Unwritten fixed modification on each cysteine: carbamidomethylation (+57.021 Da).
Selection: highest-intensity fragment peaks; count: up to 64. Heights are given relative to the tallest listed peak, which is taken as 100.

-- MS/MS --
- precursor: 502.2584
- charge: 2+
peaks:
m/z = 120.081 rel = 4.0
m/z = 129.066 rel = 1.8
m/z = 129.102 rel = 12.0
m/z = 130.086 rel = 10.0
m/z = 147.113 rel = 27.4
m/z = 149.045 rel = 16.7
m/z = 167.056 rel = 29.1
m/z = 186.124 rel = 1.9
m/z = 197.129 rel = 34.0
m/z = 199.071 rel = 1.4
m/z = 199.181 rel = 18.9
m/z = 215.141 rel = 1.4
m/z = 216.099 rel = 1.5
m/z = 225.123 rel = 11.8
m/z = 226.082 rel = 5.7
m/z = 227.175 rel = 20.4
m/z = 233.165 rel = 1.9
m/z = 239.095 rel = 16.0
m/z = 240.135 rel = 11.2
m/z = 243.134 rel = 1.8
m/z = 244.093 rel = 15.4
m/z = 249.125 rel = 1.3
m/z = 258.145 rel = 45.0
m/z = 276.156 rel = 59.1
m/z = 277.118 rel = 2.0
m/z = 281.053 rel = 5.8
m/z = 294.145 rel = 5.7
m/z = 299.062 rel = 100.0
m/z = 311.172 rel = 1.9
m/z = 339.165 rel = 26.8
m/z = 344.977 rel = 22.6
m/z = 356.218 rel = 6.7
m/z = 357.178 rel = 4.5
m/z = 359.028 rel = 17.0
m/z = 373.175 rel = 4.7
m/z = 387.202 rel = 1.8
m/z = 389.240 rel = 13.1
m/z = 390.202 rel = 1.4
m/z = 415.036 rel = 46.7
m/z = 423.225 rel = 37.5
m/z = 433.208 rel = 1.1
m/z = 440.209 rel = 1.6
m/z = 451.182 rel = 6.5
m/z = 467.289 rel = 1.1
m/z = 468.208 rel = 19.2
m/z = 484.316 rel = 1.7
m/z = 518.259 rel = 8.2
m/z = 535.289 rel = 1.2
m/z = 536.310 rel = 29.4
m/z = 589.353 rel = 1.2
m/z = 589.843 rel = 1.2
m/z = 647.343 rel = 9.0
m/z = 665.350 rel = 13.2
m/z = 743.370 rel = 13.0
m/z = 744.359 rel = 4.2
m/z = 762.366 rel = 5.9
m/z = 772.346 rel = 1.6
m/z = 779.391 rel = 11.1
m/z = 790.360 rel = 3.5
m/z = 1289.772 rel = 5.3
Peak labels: y2 (276.156), y2-H2O (258.145), y3 (423.225), a2 (197.129), y4 (536.310), y1 (147.113), b3 (339.165), b4 (468.208), internal-NE (244.093), y5 (665.350), y1-H2O (129.102), b2 (225.123), y6 (779.391), y1-NH3 (130.086), y5-H2O (647.343), b4-NH3 (451.182), y6-NH3 (762.366), internal-NE-H2O (226.082), internal-LNE (357.178), Imm-F (120.081), internal-FE (277.118), a3 (311.172), internal-EL (243.134), internal-NE-CO (216.099), y6²⁺ (390.202), internal-EL-CO (215.141), internal-FE-CO (249.125)
Candidate sequences:
- [-17.0265]-QLNELFEK | firm, 99%
Modifications: cyclisation to pyroglutamate on the N-terminus; Calculated monoisotopic mass: 1002.5022 Da; Error: +0.0 ppm; Explained intensity: 51%; Bonds covered: 6 of 7; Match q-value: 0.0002; Source protein: Glutathione peroxidase (LOC113505219, A0A7E5WTY5); Location: 85-92; Measured neutral mass: 1002.502 Da; Order not shown by the fragments: Q1-L2

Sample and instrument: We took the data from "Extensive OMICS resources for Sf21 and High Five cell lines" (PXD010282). Organisms in this study: Spodoptera frugiperda and Trichoplusia ni. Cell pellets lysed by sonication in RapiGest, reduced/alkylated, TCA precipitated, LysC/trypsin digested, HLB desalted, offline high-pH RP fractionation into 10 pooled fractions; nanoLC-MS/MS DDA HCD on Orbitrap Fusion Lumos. Sample details: strain: High Five; material: cells; extract: tryptic peptides, high pH reversed-phase prefractionated; method: MaxQuant Andromeda peak list, HCD FTMS. enzyme=trypsin. Fragment peaks have been charge-reduced to 1+ wherever their charge could be determined.